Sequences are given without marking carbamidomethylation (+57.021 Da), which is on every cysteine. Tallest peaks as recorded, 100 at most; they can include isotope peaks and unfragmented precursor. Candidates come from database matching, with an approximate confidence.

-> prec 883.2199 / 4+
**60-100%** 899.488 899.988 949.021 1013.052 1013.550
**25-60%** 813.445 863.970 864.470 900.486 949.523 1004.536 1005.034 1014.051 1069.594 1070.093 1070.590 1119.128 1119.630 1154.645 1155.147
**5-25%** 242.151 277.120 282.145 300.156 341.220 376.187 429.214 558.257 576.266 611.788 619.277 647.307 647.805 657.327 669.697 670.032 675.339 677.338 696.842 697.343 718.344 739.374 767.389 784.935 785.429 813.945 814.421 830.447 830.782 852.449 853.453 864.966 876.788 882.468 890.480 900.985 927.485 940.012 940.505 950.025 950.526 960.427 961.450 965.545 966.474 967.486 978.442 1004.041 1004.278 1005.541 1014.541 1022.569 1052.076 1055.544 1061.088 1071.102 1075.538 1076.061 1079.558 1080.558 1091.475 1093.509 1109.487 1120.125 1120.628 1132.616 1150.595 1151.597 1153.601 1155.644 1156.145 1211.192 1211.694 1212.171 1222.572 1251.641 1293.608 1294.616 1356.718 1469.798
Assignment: EAVFEVSDTMIAVLQVATGVISTLQIHRENMK - 99%
Elemental formula: C154H257N41O49S2 | Intensity explained: 80% | Source protein: Argininosuccinate lyase (Asl, Q91YI0) | Residues: 330-361 | Organism: Mus musculus | Residues whose order the peaks leave open: E1-V3, F4-E5, S7-T9, S22-L24, I26-H27, R28-K32
Fragment ions: 242.151 = int(LQ), 277.120 = int(FE), 282.145 = b3-H2O, 300.156 = b3, 341.220 = int(VLQ), 376.187 = int(VFE), 429.214 = b4-H2O, 558.257 = b5-H2O, 576.266 = b5, 657.327 = b6-H2O, 675.339 = b6, 677.338 = y5, 784.935 = y13 2+, 813.445 = y14 2+, 813.945 = y14 2+ isotope, 863.970 = y15 2+, 864.470 = y15 2+ isotope, 864.966 = y15 2+ 2nd isotope, 890.480 = y16-H2O 2+, 899.488 = y16 2+, 899.988 = y16 2+ isotope, 900.486 = y16 2+ 2nd isotope, 900.985 = y16 2+ 3rd isotope, 927.485 = y7, 940.012 = y17-H2O 2+, 940.505 = y17-NH3 2+, 949.021 = y17 2+, 949.523 = y17 2+ isotope, 950.025 = y17 2+ 2nd isotope, 950.526 = y17 2+ 3rd isotope, 960.427 = b9-H2O, 978.442 = b9, 1004.041 = y18-H2O 2+, 1004.536 = y18-NH3 2+, 1005.034 = y18-NH3 2+ isotope, 1005.541 = y18-NH3 2+ 2nd isotope, 1013.052 = y18 2+, 1013.550 = y18 2+ isotope, 1014.051 = y18 2+ 2nd isotope, 1055.544 = y8, 1061.088 = y19-NH3 2+, 1069.594 = y19 2+, 1070.093 = y19 2+ isotope, 1070.590 = y19 2+ 2nd isotope, 1091.475 = b10-H2O, 1109.487 = b10, 1119.128 = y20 2+, 1119.630 = y20 2+ isotope, 1120.125 = y20 2+ 2nd isotope, 1120.628 = y20 2+ 3rd isotope, 1154.645 = y21 2+, 1155.147 = y21 2+ isotope, 1155.644 = y21 2+ 2nd isotope, 1156.145 = y21 2+ 3rd isotope, 1211.192 = y22 2+, 1211.694 = y22 2+ isotope, 1222.572 = b11, 1293.608 = b12, 1294.616 = b12 isotope, 1356.718 = y11, 1469.798 = y12

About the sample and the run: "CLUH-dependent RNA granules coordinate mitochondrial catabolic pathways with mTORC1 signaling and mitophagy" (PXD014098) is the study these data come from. The sample originates from Mus musculus. Conditions of this sample: material: primary hepatocytes; genotype: liver-specific Cluh knockout. The protein sample was treated with trypsin for digestion. Instrument: Q Exactive (fragmentation by HCD).